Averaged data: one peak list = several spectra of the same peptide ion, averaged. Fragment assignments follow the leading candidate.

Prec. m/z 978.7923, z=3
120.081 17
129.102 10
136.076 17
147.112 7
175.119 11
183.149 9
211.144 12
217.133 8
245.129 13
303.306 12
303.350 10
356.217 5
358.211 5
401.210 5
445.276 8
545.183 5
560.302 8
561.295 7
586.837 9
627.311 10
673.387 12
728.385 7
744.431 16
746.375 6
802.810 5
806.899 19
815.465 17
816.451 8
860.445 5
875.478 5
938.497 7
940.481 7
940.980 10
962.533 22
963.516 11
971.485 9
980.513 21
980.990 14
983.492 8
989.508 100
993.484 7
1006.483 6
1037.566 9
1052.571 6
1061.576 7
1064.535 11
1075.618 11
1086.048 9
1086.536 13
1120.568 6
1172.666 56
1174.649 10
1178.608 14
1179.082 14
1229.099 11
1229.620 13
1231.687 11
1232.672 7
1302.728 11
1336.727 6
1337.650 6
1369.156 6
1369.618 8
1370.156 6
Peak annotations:
120.08,imm F
129.10,y1-H2O
136.08,imm Y
147.11,y1
358.21,PLF internal
445.28,y4
560.30,y5
586.84,y11²⁺
673.39,y6
744.43,y7
815.47,y8
875.48,y16-H2O²⁺
962.53,y9
963.52,y18²⁺
1075.62,y10
1172.67,y11
1179.08,y21²⁺
First choice: MNNAFM[+15.9949]M[+15.9949]HASTSPFYPLFAALDINAK
Probability correct: 0.70
Competing matches: M[+15.9949]NNAFM[+15.9949]MHASTSPFYPLFAALDINAK (prob. 0.10); M[+15.9949]NNAFMM[+15.9949]HASTSPFYPLFAALDINAK (prob. 0.05)
Positional isomers that this scan does not fully resolve.

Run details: Sample from Escherichia coli. Fragmentation used: HCD.